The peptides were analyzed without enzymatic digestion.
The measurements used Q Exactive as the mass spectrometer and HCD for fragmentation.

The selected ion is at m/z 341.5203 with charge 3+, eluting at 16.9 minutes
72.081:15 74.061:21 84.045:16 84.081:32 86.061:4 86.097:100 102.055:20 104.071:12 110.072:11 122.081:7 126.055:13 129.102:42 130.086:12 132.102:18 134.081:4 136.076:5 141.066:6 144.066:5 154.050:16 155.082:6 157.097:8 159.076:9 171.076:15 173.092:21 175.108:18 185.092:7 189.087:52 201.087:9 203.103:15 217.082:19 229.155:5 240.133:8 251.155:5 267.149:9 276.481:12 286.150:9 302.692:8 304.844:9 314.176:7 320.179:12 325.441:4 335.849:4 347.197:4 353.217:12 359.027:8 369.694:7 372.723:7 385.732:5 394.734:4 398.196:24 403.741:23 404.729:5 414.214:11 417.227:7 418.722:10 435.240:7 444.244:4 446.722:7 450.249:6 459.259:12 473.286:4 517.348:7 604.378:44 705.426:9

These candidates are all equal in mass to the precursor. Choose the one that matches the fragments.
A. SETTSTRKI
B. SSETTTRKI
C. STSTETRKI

Best fit: A
Matches (b and y ions) = 8 for A, 2 for B and 3 for C.

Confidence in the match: 99%
Assignments:
74.061  imm. T
84.045  imm. E-H2O
84.081  imm. K-NH3
86.097  imm. L/I
102.055  imm. E
132.102  y1
189.087  a2
217.082  b2
302.692  y5^2
335.849  precursor-NH3^3
353.217  y6^2
394.734  y7-H2O^2
403.741  y7^2
459.259  y8-H2O^2
473.286  int(STRK)
517.348  y4
604.378  y5
705.426  y6